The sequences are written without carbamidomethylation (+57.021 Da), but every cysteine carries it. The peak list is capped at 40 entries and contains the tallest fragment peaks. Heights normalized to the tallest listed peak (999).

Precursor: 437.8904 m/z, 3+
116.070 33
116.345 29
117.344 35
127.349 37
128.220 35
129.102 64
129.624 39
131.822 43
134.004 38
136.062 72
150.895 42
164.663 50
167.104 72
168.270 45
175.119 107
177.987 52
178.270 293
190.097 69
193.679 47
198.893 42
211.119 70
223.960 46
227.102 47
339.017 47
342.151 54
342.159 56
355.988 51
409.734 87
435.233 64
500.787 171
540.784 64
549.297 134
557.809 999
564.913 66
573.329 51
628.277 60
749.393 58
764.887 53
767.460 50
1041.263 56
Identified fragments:
ion	m/z
y1	175.119
y6²⁺	409.734
y3	435.233
y8-H3PO4²⁺	500.787
y8-H2O²⁺	540.784
y9-H3PO4²⁺	557.809
y4-H2O	573.329
Top candidate: VNS(ph)LNIRPYR
Confidence: confident, 99%
Alternative assignments: none
Elemental formula: C54H91N18O18P
Error: -0.2 ppm
Share of listed intensity explained: 44%
Bonds covered: 3 of 9
Measured neutral mass: 1310.649 Da
Order taken from the database: V1-L4, N5-R7, P8-Y9

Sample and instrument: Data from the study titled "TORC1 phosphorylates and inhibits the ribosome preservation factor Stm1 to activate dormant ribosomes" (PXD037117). The study covers Saccharomyces cerevisiae and Homo sapiens. The sample: extract: phosphopeptides (Fe(III)-IMAC enrichment). The instrument used was Orbitrap Fusion Lumos.